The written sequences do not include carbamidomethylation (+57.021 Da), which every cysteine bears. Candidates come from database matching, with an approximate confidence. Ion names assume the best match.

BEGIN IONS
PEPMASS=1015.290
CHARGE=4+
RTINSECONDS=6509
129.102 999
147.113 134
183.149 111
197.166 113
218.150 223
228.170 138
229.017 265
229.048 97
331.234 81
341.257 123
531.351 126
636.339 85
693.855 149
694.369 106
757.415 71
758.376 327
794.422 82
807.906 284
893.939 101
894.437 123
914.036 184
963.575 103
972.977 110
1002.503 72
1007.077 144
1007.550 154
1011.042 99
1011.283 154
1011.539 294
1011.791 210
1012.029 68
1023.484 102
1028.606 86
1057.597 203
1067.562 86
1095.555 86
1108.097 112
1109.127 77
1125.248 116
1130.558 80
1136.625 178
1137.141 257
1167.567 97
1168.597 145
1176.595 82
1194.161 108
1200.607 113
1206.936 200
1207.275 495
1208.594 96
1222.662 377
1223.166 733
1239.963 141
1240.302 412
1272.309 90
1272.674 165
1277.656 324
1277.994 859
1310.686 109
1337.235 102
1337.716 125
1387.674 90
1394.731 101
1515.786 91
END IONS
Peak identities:
129.102,y1-H2O
147.113,y1
218.150,y2
228.170,b2
331.234,y3
341.257,b3
531.351,y5
636.339,b11^2+
693.855,b12^2+
758.376,b13^2+
807.906,b14^2+
893.939,b16^2+
894.437,b16^2+ 13C
914.036,y17^2+
963.575,y18^2+
972.977,b18^2+
1007.077,y19^2+
1011.042,prec-NH3^4+
1023.484,b19^2+
1028.606,b9
1057.597,y20^2+
1136.625,y22^2+
1168.597,y33^3+
1176.595,b33^3+
1194.161,y23^2+
1206.936,y34^3+
1207.275,y34^3+ 13C
1222.662,y24^2+
1223.166,y24^2+ 13C
1239.963,y35^3+
1240.302,y35^3+ 13C
1277.656,y36^3+
1277.994,y36^3+ 13C
1310.686,y37^3+
1515.786,y29^2+
Candidate peptides:
- KVLVDMSRVQDDEVGDGTTSVTVLAAELLREAESLIAK	confident, 99%
Chemical formula: C173H297N47O62S
Monoisotopic mass: 4057.1253 Da
Share of listed intensity explained: 69%
Backbone bonds with an ion: 20 of 37
Protein's organism: Homo sapiens
Observed mass: 4057.131 Da
Order not fixed by the main ion series: M6-V9, Q10-D11, G17-T18, T22-E33, S34-L35

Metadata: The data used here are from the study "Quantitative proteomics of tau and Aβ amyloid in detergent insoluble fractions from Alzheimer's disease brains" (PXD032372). The sample material stems from Homo sapiens. Conditions of this sample: material: frontal cortex; clinical group: Alzheimer's disease. Cleavage enzyme: Lys-N. Setup: Orbitrap Eclipse, HCD.